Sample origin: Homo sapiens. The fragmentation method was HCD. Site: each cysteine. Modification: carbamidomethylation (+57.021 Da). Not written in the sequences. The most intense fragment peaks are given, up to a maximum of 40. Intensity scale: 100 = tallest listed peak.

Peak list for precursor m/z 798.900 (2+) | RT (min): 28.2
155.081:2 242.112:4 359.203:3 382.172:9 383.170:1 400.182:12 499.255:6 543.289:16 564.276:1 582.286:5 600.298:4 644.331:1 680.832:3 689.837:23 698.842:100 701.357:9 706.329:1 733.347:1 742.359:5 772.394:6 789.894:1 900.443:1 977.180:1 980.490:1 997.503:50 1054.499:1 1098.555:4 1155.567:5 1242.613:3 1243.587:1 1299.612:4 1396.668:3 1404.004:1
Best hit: LSPGSGTPQAGTPSPSR
Estimated probability: 99%
Mods: none
Measured neutral mass: 1595.785 Da
Residues the ladder does not order: P13-S14, P15-R17
Assignments:
155.08	internal PG
242.11	internal SPG
359.20	y3
400.18	internal PGSGT
499.26	b6
543.29	y5
582.29	b7-H2O
600.30	b7
644.33	y6
689.84	y15-H2O(2+)
698.84	y15(2+)
701.36	y7
733.35	y16-H2O(2+)
742.36	y16(2+)
772.39	y8
789.89	prec-H2O(2+)
900.44	y9
980.49	y10-NH3
997.50	y10
1054.50	b12
1098.56	y11
1155.57	y12
1242.61	y13
1299.61	y14
1396.67	y15